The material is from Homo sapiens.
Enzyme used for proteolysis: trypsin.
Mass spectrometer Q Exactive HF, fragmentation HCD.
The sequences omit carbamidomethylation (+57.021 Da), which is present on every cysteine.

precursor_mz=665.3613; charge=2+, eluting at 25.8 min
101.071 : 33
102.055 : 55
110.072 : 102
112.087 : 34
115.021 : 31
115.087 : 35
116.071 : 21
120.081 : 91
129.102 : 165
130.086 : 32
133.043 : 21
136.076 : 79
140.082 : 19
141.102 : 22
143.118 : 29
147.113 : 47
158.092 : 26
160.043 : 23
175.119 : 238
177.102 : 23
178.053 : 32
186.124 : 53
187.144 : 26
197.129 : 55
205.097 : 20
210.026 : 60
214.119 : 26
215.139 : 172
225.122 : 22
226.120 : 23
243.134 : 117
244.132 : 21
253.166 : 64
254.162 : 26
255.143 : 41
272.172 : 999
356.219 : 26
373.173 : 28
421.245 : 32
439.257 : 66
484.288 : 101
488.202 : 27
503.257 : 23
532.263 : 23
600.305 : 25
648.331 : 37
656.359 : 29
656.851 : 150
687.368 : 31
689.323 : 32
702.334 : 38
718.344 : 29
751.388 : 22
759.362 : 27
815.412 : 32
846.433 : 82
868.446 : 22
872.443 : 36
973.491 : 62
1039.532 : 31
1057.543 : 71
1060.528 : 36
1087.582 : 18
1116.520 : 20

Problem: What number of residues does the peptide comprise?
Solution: Its length is 10 residues.

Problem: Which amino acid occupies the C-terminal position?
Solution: Arginine, R.

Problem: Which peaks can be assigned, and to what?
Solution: 175.119 = y1, 532.263 = y4, 718.344 = y5, 846.433 = y6, 1060.528 = y8, 484.288 = b4, 158.092 = y1-17, 600.305 = y9-17^2, 253.166 = b2-17, 656.359 = prec-18^2, 656.851 = prec-17^2, 112.087 = imm R-17

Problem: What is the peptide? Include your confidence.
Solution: LRVDKWWGNR
Posterior probability: 90%
Also possible: nothing close
Apparently also in the isolation window: ELLTLDEKDPR, charge 2, m/z 664.86; its peaks: 243.134 = b2, 272.172 = y2, 356.219 = b3, 759.362 = y6, 872.443 = y7, 973.491 = y8, 1057.543 = b9